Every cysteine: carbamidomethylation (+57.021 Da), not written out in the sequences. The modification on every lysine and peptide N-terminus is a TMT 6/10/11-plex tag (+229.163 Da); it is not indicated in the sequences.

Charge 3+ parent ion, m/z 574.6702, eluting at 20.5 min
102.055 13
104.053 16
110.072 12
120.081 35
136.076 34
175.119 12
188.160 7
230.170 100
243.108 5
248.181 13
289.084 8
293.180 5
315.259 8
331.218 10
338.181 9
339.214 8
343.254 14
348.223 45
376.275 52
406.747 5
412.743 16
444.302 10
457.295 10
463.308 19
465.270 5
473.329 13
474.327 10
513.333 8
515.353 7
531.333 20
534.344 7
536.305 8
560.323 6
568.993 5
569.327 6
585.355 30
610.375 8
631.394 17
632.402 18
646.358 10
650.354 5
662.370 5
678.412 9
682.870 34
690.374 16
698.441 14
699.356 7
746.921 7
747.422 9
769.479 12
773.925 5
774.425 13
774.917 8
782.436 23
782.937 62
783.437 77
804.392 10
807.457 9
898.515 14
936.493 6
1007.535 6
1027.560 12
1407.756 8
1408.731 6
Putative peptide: LNQLAEEYRK (0.99)
Calculated monoisotopic mass: 1720.9878 Da; Precursor mass error: +0.6 ppm; Bond coverage: 8 of 9; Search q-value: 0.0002; Precursor neutral mass: 1720.989 Da
Fragment matches: 376.275 (y1), 348.223 (y3^2), 412.743 (y4^2), 569.327 (y7^2), 690.374 (y9^2), 343.254 (b1), 457.295 (b2), 585.355 (b3), 698.441 (b4), 769.479 (b5), 898.515 (b6), 1027.560 (b7), 515.353 (y2-17), 678.412 (y3-17), 807.457 (y4-17), 936.493 (y5-17), 1007.535 (y6-17), 560.323 (y7-18^2), 315.259 (a1), 568.993 (precursor-17^3), 102.055 (imm(E)), 136.076 (imm(Y)), 230.170 (intact tag)

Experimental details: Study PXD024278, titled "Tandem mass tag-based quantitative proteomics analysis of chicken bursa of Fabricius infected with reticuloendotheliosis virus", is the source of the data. The analysed material came from Gallus gallus. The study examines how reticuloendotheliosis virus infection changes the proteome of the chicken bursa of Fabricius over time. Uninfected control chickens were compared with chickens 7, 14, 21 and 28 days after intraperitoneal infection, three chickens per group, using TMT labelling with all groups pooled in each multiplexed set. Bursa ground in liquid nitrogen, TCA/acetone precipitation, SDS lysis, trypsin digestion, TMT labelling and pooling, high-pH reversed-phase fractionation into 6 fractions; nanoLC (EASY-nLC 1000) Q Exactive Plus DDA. Conditions of this sample: strain: specific-pathogen-free chicken; material: bursa of Fabricius; fraction: 5. enzyme=trypsin. Recorded with HCD fragmentation (instrument: Q Exactive Plus).